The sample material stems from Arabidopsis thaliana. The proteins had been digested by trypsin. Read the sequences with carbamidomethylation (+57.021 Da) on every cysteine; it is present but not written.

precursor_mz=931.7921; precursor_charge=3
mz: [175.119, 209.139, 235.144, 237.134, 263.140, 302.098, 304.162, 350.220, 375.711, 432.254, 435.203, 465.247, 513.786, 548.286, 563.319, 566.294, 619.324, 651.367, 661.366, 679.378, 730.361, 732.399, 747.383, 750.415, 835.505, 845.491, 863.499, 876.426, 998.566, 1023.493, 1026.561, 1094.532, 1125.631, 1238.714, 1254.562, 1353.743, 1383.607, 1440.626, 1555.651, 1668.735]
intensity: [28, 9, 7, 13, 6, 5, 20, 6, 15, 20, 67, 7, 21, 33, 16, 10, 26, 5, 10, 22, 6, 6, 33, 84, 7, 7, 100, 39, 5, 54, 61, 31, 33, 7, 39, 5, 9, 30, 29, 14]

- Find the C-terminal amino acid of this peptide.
  The residue is arginine (R).

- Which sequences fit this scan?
  HVIDTLALYVLDGECAFEQAIMER (very strong)

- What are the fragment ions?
  175.12 y1 | 304.16 y2 | 435.20 y3 | 548.29 y4 | 619.32 y5 | 747.38 y6 | 876.43 y7 | 1023.49 y8 | 1094.53 y9 | 1254.56 y10 | 1383.61 y11 | 1440.63 y12 | 1555.65 y13 | 1668.74 y14 | 237.13 b2 | 350.22 b3 | 465.25 b4 | 566.29 b5 | 679.38 b6 | 750.42 b7 | 375.71 b7^2 | 863.50 b8 | 432.25 b8^2 | 1026.56 b9 | 513.79 b9^2 | 1125.63 b10 | 563.32 b10^2 | 1238.71 b11 | 1353.74 b12 | 730.36 y6-NH3 | 661.37 b6-H2O | 732.40 b7-H2O | 845.49 b8-H2O | 209.14 a2 | 835.51 a8 | 998.57 a9 | 235.14 int YV-CO | 263.14 int YV | 302.10 int DGE

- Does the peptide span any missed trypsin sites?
  The peptide contains none.

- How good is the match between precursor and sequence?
  The calculated m/z comes out at 931.7911, for an error of +1.1 ppm.

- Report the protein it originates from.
  Protein RRC1 (RRC1, Q9C5J3), residues 328 to 351 (shared; other genes: 1).

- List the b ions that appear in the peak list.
  b2, b3, b4, b5, b6, b7, b8, b9, b10, b11 and b12.